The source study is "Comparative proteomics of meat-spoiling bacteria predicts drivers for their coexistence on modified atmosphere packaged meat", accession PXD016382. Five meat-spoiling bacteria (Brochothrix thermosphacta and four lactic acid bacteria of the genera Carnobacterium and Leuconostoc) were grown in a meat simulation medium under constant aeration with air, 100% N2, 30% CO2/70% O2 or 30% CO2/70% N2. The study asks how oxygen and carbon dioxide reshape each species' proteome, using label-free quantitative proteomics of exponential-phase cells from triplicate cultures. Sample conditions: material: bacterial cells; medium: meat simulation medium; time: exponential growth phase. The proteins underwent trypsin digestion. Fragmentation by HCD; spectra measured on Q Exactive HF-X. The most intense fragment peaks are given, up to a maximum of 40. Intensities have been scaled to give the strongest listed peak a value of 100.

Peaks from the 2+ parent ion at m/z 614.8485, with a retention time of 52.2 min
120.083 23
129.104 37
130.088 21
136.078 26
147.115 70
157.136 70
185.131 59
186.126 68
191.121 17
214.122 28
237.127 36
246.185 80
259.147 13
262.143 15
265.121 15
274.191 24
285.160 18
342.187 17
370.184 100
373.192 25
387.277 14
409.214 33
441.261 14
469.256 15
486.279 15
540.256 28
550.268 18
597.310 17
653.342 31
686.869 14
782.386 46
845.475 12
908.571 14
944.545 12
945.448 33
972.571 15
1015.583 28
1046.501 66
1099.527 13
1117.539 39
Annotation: y(2)+ +VR (274.191), y(8)+ (972.571), y(6)-NH3++ (373.192)
Possible peptides:
1) QQPLM(ox)LLDVR: 55%
2) another sequence or form: 45%